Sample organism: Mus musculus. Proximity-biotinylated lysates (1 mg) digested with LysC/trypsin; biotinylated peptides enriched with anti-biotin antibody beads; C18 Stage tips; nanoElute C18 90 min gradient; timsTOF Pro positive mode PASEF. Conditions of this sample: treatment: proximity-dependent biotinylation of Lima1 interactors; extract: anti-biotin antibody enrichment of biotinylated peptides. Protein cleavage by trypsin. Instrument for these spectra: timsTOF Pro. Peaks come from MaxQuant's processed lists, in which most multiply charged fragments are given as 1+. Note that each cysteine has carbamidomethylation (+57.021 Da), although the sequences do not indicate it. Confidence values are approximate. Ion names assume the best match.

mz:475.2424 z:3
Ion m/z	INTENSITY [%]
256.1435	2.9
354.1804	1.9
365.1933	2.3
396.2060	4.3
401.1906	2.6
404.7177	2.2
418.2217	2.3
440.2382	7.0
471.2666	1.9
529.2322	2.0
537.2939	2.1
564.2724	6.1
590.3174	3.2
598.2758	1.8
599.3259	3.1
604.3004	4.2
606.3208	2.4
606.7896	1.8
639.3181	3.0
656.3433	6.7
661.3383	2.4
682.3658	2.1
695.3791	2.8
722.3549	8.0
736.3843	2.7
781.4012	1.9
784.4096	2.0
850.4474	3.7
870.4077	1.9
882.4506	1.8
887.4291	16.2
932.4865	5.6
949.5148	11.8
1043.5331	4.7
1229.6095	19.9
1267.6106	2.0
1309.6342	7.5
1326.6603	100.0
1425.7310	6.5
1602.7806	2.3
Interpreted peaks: 418.2217 y3; 604.3004 y4; 887.4291 y6; 1043.5331 y7; 1229.6095 y8; 1326.6603 y9; 537.2939 b4; 401.1906 y3-NH3; 870.4077 y6-NH3; 606.7896 y8-NH3 2+; 1309.6342 y9-NH3; 440.2382 int PWR
Top candidate: PPWRPWWWGR
How sure: 99%
Calculated mass: 1422.7098 Da
Mass error: -3.1 ppm
Backbone bonds with an ion: 6 of 9
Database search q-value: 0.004
Protein's organism: Mus musculus
Precursor neutral mass: 1422.705 Da
Cleavage: one end was not made by the enzyme